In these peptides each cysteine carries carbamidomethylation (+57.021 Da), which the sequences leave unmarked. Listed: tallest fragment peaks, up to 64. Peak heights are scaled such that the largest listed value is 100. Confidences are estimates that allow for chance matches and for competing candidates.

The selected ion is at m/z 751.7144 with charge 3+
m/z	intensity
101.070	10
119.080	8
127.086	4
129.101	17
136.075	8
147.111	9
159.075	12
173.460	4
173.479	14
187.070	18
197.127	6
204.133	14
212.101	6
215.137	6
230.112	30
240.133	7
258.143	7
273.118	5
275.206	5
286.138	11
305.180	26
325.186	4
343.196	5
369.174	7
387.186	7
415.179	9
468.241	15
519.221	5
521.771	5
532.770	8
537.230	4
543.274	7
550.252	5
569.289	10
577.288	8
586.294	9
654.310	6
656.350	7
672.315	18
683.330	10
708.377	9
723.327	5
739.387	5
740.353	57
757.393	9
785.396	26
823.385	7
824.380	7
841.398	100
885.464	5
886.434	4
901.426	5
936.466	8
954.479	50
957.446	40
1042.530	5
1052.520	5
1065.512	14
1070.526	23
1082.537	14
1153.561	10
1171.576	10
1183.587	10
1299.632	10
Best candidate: GEVEKEIN[+0.9840]GITQLTGNTYTGK (95%)
Modifications: deamidation on N8; Calculated mass: 2252.1172 Da; Error: +1.8 ppm; Intensity explained: 87%; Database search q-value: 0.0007; From protein: Collagen alpha-6(VI) chain (H4Q32_017381, A0ABQ8LZM1); Position in protein: 795-815; Measured neutral mass: 2252.121 Da
Peaks accounted for:
101.070	10	immonium Q
119.080	8	?
127.086	4	?
129.101	17	y1-H2O
136.075	8	immonium Y
147.111	9	y1
159.075	12	a2
173.460	4	?
173.479	14	?
187.070	18	b2
197.127	6	internal IT-H2O
204.133	14	y2
212.101	6	internal TQ-H2O
215.137	6	internal IT
230.112	30	internal TQ
240.133	7	?
258.143	7	a3
273.118	5	internal TGN
275.206	5	?
286.138	11	b3
305.180	26	y3
325.186	4	internal ITQ-H2O
343.196	5	internal ITQ
369.174	7	?
387.186	7	a4
415.179	9	b4
468.241	15	y4
519.221	5	?
521.771	5	?
532.770	8	y10-H2O++
537.230	4	?
543.274	7	b5
550.252	5	?
569.289	10	y5
577.288	8	b11-H2O++
586.294	9	b11++
654.310	6	b6-H2O
656.350	7	?
672.315	18	b6
683.330	10	y6
708.377	9	?
723.327	5	y7-NH3
739.387	5	?
740.353	57	y7
757.393	9	b14++
785.396	26	b7
823.385	7	y8-H2O
824.380	7	y8-NH3
841.398	100	y8
885.464	5	?
886.434	4	?
901.426	5	?
936.466	8	y9-H2O
954.479	50	y9
957.446	40	b9
1042.530	5	a10
1052.520	5	b10-H2O
1065.512	14	y10-NH3
1070.526	23	b10
1082.537	14	y10
1153.561	10	b11-H2O
1171.576	10	b11
1183.587	10	y11
1299.632	10	b12

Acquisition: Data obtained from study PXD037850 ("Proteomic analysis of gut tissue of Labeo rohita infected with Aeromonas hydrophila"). This sample is of Labeo rohita origin. Proteomic comparison of intestine tissue of Labeo rohita (rohu) infected with Aeromonas hydrophila versus PBS-injected controls, sampled 48 hours after challenge. Label-free discovery proteomics on four pooled samples per group, with targeted SRM validation. Sample conditions: material: intestine tissue; treatment: vehicle (PBS injection); time: 48 hours post infection. Proteins were subjected to digestion with trypsin. For these measurements the instrument was Orbitrap Fusion and fragmentation was done by HCD.